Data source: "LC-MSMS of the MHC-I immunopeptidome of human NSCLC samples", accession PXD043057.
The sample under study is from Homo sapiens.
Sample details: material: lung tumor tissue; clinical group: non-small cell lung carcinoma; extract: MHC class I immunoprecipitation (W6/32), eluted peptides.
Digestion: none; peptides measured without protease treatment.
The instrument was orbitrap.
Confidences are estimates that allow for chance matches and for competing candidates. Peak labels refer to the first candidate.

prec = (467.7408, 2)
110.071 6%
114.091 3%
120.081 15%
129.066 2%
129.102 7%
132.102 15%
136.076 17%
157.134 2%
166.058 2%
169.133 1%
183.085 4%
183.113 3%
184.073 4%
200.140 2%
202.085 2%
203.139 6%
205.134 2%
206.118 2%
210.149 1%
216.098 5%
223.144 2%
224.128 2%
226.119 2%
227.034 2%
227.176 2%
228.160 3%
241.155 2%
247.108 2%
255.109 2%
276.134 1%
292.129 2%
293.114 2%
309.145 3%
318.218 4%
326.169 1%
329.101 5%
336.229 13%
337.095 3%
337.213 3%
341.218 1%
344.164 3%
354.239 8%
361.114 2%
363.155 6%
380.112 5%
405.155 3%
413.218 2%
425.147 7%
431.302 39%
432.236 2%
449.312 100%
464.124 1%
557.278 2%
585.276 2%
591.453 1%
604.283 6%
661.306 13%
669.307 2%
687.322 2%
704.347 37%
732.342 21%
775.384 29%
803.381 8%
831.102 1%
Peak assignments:
y1 +L	132.102
y2 +A	203.139
b2 +FQ	276.134
b3 +R	432.236
b5 +GD	604.283
b6 +G	661.306
b7 +A	732.342
b8 +A	803.381
y1-H2O	114.091
a7	704.347
a8	775.384
immonium F	120.081
Candidate sequences:
1. FQRGDGAAL (almost certain)
Chemical formula: C40H63N13O13
Backbone bonds with an ion: 6 of 8
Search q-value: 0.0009
Protein match: Pre-rRNA-processing protein TSR2 homolog (TSR2, Q969E8)
Position in protein: 100-108
Observed mass: 933.467 Da